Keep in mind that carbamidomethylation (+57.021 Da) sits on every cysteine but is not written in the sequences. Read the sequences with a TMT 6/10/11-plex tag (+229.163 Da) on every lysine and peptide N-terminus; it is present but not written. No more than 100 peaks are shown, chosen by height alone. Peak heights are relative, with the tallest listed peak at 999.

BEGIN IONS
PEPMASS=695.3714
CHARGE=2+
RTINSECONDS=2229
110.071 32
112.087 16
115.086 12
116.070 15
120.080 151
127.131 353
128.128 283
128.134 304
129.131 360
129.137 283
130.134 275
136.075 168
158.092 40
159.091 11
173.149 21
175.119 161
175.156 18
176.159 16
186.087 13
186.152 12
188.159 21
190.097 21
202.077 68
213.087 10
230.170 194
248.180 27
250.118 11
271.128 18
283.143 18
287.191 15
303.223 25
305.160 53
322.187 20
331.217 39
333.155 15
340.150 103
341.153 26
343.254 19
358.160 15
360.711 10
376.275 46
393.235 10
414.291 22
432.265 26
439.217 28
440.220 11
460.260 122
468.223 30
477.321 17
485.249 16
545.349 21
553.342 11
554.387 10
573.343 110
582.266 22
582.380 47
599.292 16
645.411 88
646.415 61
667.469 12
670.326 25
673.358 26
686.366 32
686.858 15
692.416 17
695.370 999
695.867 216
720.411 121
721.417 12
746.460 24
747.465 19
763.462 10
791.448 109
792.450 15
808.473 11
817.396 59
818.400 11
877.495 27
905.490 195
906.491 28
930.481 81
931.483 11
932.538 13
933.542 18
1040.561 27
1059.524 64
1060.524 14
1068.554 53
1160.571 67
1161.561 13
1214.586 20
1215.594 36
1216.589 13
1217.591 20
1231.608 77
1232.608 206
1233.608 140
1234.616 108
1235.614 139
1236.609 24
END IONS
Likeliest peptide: TELFANYFR
Match probability: 0.75
Other possibilities: TEIFANYFR, 0.25
Peaks accounted for for the leading candidate: 112.087 [imm. R-17] | 120.080 [imm. F] | 127.131 [reporter ion] | 128.128 [reporter ion] | 128.134 [reporter ion] | 129.131 [reporter ion] | 129.137 [reporter ion] | 130.134 [reporter ion] | 136.075 [imm. Y] | 158.092 [y1-17] | 175.119 [y1] | 186.087 [int(AN)] | 230.170 [whole tag] | 303.223 [a1] | 305.160 [y2-17] | 322.187 [y2] | 331.217 [b1] | 333.155 [int(FAN)] | 432.265 [a2] | 460.260 [b2] | 468.223 [y3-17] | 485.249 [y3] | 545.349 [a3] | 573.343 [b3] | 582.266 [y4-17] | 599.292 [y4] | 670.326 [y5] | 686.366 [precursor-18^2] | 686.858 [precursor-17^2] | 692.416 [a4] | 695.370 [precursor^2] | 695.867 [precursor^2 M+1] | 720.411 [b4] | 721.417 [b4 M+1] | 791.448 [b5] | 792.450 [b5 M+1] | 817.396 [y6] | 818.400 [y6 M+1] | 877.495 [a6] | 905.490 [b6] | 906.491 [b6 M+1] | 930.481 [y7] | 931.483 [y7 M+1] | 1040.561 [a7] | 1059.524 [y8] | 1060.524 [y8 M+1] | 1068.554 [b7]

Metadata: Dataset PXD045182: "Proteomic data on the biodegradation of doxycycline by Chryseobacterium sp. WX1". This one is from Chryseobacterium sp. P567. Cells lysed in 8 M urea/1% SDS with sonication, BCA quantified, reduced, alkylated, digested; peptides TMT-labelled, pooled, fractionated by high-pH C18 UPLC; fractions analysed on Orbitrap Exploris 480. Recorded for this sample: strain: WX1; material: cells; time: 24 h; medium: doxycycline degradation medium. Enzyme used for proteolysis: trypsin. Which instrument and fragmentation? Orbitrap Exploris 480 and HCD.